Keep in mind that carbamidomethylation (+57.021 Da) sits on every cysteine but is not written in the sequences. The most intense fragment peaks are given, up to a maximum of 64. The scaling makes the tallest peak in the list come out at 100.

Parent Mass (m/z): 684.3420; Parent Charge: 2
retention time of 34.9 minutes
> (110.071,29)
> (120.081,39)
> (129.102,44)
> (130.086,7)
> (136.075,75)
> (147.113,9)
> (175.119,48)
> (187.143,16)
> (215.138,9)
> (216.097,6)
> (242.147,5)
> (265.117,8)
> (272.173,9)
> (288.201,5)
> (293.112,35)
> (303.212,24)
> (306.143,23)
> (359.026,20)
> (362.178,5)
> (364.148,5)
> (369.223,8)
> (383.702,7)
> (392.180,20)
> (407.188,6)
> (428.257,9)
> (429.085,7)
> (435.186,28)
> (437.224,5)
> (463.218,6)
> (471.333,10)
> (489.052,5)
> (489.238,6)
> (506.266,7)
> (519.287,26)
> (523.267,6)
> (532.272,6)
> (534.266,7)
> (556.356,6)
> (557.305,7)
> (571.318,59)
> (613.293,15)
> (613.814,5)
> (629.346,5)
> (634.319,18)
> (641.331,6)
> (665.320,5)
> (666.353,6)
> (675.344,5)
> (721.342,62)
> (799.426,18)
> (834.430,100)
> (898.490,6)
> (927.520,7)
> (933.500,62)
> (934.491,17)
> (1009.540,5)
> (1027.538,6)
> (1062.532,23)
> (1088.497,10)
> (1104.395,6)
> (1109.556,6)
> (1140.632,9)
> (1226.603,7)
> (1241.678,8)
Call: AAYEVLSDSEKR
Confidence: 0.99
Mods: none
Formula: C58H94N16O22
Theoretical neutral mass: 1366.6729 Da
Backbone bonds with an ion: 8 of 11
Organism: Homo sapiens
Stretches of unproven order: A1-Y3, S9-E10
Explained peaks:
> (110.071,29) = ?
> (120.081,39) = ?
> (129.102,44) = ?
> (130.086,7) = ?
> (136.075,75) = Imm-Y
> (147.113,9) = ?
> (175.119,48) = y1
> (187.143,16) = ?
> (215.138,9) = ?
> (216.097,6) = ?
> (242.147,5) = ?
> (265.117,8) = YE-CO internal
> (272.173,9) = ?
> (288.201,5) = ?
> (293.112,35) = YE internal
> (303.212,24) = y2
> (306.143,23) = b3
> (359.026,20) = ?
> (362.178,5) = ?
> (364.148,5) = AYE internal
> (369.223,8) = ?
> (383.702,7) = ?
> (392.180,20) = YEV internal
> (407.188,6) = a4
> (428.257,9) = ?
> (429.085,7) = ?
> (435.186,28) = b4
> (437.224,5) = ?
> (463.218,6) = AYEV internal
> (471.333,10) = ?
> (489.052,5) = ?
> (489.238,6) = ?
> (506.266,7) = ?
> (519.287,26) = y4
> (523.267,6) = y9-NH3²⁺
> (532.272,6) = ?
> (534.266,7) = ?
> (556.356,6) = ?
> (557.305,7) = ?
> (571.318,59) = ?
> (613.293,15) = ?
> (613.814,5) = ?
> (629.346,5) = ?
> (634.319,18) = y5
> (641.331,6) = ?
> (665.320,5) = ?
> (666.353,6) = ?
> (675.344,5) = prec-H2O²⁺
> (721.342,62) = y6
> (799.426,18) = ?
> (834.430,100) = y7
> (898.490,6) = ?
> (927.520,7) = ?
> (933.500,62) = y8
> (934.491,17) = ?
> (1009.540,5) = ?
> (1027.538,6) = ?
> (1062.532,23) = y9
> (1088.497,10) = ?
> (1104.395,6) = ?
> (1109.556,6) = ?
> (1140.632,9) = ?
> (1226.603,7) = ?
> (1241.678,8) = ?

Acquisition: The material is from Homo sapiens. The experiment used HCD for fragmentation.